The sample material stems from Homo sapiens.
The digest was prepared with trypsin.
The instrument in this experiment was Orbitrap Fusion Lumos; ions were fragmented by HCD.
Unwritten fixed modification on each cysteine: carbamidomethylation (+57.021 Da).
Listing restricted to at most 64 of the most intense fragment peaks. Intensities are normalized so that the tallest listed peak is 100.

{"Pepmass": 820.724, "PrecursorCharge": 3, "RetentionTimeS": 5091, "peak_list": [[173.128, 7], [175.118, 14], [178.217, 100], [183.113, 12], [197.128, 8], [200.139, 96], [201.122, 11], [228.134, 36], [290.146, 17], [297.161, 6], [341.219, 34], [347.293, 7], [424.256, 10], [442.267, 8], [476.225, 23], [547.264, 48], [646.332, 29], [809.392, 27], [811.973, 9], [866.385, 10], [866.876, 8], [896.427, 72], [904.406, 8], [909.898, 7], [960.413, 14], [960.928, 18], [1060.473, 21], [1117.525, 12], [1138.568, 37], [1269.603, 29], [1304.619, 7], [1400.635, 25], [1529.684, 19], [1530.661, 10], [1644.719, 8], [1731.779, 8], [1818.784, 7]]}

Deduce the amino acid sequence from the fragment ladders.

Precursor: m/z 820.724; charge: 3+; neutral mass: 2459.150 Da.

The y-ion series, read from the C-terminus, with a start of 19.018 (water plus a proton):
y1 175.118: +156.100 = R
y2 290.146: +115.028 = D
y3 476.225: +186.079 = W
y4 547.264: +71.039 = A
y5 646.332: +99.068 = V
y6 809.392: +163.060 = Y
y7 896.427: +87.035 = S
y(n) 1138.568: +242.141 = a gap that may be E + L/I, or K + N (this step gives no order)
y(n) 1269.603: +131.035 = M
y(n) 1400.635: +131.032 = M
y(n) 1529.684: +129.049 = E
y(n) 1644.719: +115.035 = D
y(n) 1818.784: +174.065 = perhaps S + S
From the last y ion to the intact peptide (MH+): 641.37 = residues not identified by this step

b series | from N-terminus | start H+ (1.007):
b2 228.134: +227.127 = a gap that may be A + R, or L/I + N, or Q + V (this step gives no order)
b3 341.219: +113.085 = L/I
b4 442.267: +101.048 = T

From b 442.267, y 1818.784 and the neutral mass: 200.11 = a gap that may be L/I + S, or T + V (this step gives no order)

That gives <gap 227.127>LT<gap 200.11><gap 174.065>DEMM<gap 242.141>SYVAWDR; these steps do not settle the rest. Each L may be isoleucine.

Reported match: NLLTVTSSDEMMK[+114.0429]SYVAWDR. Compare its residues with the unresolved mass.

- NL: calculated 227.127, observed 227.127
- VT: calculated 200.116, observed 200.11
- SS: calculated 174.064, observed 174.065
- K[+114.0429]: calculated 242.138, observed 242.141
Its calculated mass is 2459.146 Da, and the precursor gives 2459.150.

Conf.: 0.99
What each peak is: y1 at 175.118, y2 at 290.146, y3 at 476.225, y4 at 547.264, y5 at 646.332, y6 at 809.392, y7 at 896.427, y8 at 1138.568, y9 at 1269.603, y10 at 1400.635, y11 at 1529.684, y12 at 1644.719, y13^2 at 866.385, y14 at 1818.784, y14^2 at 909.898, y15^2 at 960.413, y17^2 at 1060.473, b2 at 228.134, b3 at 341.219, b4 at 442.267, b4-18 at 424.256, a2 at 200.139, internal TV-28 at 173.128, internal TV-18 at 183.113, internal TV at 201.122